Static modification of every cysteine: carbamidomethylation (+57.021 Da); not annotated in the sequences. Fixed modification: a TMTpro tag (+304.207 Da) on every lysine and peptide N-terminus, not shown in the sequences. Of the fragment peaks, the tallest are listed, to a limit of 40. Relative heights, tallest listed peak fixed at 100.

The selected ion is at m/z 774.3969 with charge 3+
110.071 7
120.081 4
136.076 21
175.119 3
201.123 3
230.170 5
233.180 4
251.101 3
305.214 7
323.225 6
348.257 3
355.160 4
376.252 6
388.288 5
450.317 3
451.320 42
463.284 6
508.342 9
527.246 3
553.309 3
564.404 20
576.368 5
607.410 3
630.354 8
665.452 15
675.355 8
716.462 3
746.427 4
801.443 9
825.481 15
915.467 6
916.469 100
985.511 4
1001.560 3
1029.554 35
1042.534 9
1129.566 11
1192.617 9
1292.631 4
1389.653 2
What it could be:
* ASLN(-nh3)GADIYSGCCTLK	likely
Interpreted peaks:
Y immonium 136.08
int(SL) 201.12
int(YS) 251.10
intact tag 305.21
a1 348.26
int(SLN(-nh3)G) 355.16
b1 376.25
y1 451.32
b2 463.28
y2 564.40
b3 576.37
y3 665.45
b6 801.44
y4 825.48
b7 916.47
y5 985.51
a8 1001.56
b8 1029.55
y6 1042.53
y7 1129.57
b9 1192.62
y8 1292.63

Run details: The sample was prepared from Rattus norvegicus. Experimental condition: material: hippocampus; time: aged (70 weeks old at start); tmt mix: ethanol gavage and water gavage rats; fraction: 8. The proteins underwent trypsin digestion. Mass spectrometer: Q Exactive HF.